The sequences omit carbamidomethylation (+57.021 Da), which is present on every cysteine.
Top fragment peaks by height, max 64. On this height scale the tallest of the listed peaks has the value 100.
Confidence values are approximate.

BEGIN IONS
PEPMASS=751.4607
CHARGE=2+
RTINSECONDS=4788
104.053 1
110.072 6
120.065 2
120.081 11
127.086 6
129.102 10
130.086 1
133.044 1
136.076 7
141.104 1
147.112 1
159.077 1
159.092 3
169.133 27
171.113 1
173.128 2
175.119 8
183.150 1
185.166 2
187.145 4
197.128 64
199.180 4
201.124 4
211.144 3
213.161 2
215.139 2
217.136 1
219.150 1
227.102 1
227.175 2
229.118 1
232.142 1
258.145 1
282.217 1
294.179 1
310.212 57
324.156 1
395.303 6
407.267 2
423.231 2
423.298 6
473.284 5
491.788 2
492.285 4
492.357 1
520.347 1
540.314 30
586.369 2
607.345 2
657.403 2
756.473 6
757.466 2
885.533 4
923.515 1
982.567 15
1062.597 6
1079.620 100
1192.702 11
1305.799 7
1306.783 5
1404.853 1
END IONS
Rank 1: PVILPPEVAIGALGR - near certain
Modifications: none
Chemical formula: C70H120N18O18
Theoretical neutral mass: 1500.9028 Da
Error: +2.7 ppm
Intensity explained: 82%
Bond coverage: 11 of 14
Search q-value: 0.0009
Protein: Dihydrolipoamide acetyltransferase component of pyruvate dehydrogenase complex (DPMN_092180, A0A9D4L3F9)
Residues whose order the peaks leave open: P6-E7, G11-L13
Assigned peaks: y11 at 1079.620 | b2 at 197.128 | b3 at 310.212 | y11++ at 540.314 | a2 at 169.133 | y10 at 982.567 | y12 at 1192.702 | y1 at 175.119 | y13 at 1305.799 | b4 at 423.298 | a4 at 395.303 | y11-NH3 at 1062.597 | y8 at 756.473 | y5 at 473.284 | internal-EV-CO at 201.124 | internal-IL-CO at 199.180 | internal-LP at 211.144 | y10++ at 491.788 | y7 at 657.403 | internal-PPEVAI at 607.345 | internal-IL at 227.175 | internal-VI-CO at 185.166 | internal-VI at 213.161 | y6 at 586.369 | internal-EV at 229.118 | internal-LP-CO at 183.150 | b5 at 520.347 | y14 at 1404.853 | y2 at 232.142 | internal-PPE at 324.156 | a5 at 492.357 | internal-PE at 227.102 | a3 at 282.217 | internal-VA at 171.113

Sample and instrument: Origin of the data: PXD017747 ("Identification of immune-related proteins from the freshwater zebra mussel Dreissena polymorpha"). Derived from Dreissena polymorpha. The study looks for immune proteins of the zebra mussel Dreissena polymorpha by exposing pooled hemolymph ex vivo for 4 h to the protozoan Cryptosporidium parvum or to RNA poly I:C (a virus mimic), against unexposed controls. Hemocytes and plasma were analysed separately by label-free shotgun proteomics, with five replicates per condition and compartment. The proteins underwent trypsin digestion. MS/MS acquired on Q Exactive HF.